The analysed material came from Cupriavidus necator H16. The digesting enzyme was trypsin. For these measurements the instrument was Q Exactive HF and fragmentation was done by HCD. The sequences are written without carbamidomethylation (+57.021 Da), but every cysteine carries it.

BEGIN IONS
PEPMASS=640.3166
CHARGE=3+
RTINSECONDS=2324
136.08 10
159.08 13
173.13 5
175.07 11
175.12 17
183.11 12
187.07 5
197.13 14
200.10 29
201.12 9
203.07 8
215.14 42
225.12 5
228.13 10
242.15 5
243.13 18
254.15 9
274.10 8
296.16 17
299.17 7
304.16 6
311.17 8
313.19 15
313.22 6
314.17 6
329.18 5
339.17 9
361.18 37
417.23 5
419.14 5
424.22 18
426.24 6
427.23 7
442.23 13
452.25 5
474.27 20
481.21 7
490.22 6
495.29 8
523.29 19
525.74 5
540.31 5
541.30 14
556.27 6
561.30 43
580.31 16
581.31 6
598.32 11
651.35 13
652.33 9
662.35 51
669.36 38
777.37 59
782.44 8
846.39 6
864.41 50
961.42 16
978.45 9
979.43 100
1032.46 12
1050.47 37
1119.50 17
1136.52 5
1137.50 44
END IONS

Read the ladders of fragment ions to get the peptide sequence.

Since the precursor at m/z 640.3166 has charge 3+, its neutral mass is 1917.928 Da.

y ladder, read from the C-terminal end, beginning with water plus a proton (19.018):
y1 175.12: +156.10 = R
y2 304.16: +129.04 = E
y3 361.18: +57.02 = G
y4 474.27: +113.09 = L/I
y5 561.30: +87.03 = S
y6 662.35: +101.05 = T
y7 777.37: +115.02 = D
y8 864.41: +87.04 = S
y9 979.43: +115.02 = a gap consistent with D
y10 1050.47: +71.04 = A
y11 1137.50: +87.03 = S
Remainder from the last y ion to MH+: 781.44 = a gap, not read here

b ladder, read from the N-terminal end, beginning with a proton (1.007):
b2 243.13: +242.12 = a gap that could be E + L/I, or K + N
b3 314.17: +71.04 = A
b4 442.23: +128.06 = Q
b5 541.30: +99.07 = V
b6 598.32: +57.02 = G
b7 669.36: +71.04 = A
b8 782.44: +113.08 = L/I

What the steps support is {242.12}AQVGALSA{115.02}SDTSLGER; they leave the rest open. Each L may be isoleucine.

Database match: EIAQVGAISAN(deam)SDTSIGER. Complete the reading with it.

- EI: calculated 242.127, observed 242.12
- N(deam): calculated 115.027, observed 115.02
Peptide mass: 1917.928 Da (calculated).

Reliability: high, 99%
Ions assigned: 175.12 = y1, 304.16 = y2, 361.18 = y3, 474.27 = y4, 561.30 = y5, 662.35 = y6, 777.37 = y7, 864.41 = y8, 979.43 = y9, 490.22 = y9^2, 1050.47 = y10, 525.74 = y10^2, 1137.50 = y11, 243.13 = b2, 314.17 = b3, 442.23 = b4, 541.30 = b5, 598.32 = b6, 669.36 = b7, 782.44 = b8, 846.39 = y8-H2O, 961.42 = y9-H2O, 481.21 = y9-H2O^2, 1032.46 = y10-H2O, 1119.50 = y11-H2O, 225.12 = b2-H2O, 296.16 = b3-H2O, 424.22 = b4-H2O, 523.29 = b5-H2O, 580.31 = b6-H2O, 651.35 = b7-H2O, 652.33 = b7-NH3, 215.14 = a2, 159.08 = int. SA, 173.13 = int. IS-CO, 175.07 = int. N(deam)S-CO, 183.11 = int. IS-H2O, 187.07 = int. AN(deam), 200.10 = int. AQ, 201.12 = int. IS, 203.07 = int. N(deam)S, 228.13 = int. QV, 242.15 = int. GAI, 274.10 = int. SAN(deam), 299.17 = int. AQV, 313.19 = int. IAQ, 329.18 = int. GAIS, 419.14 = int. N(deam)SDT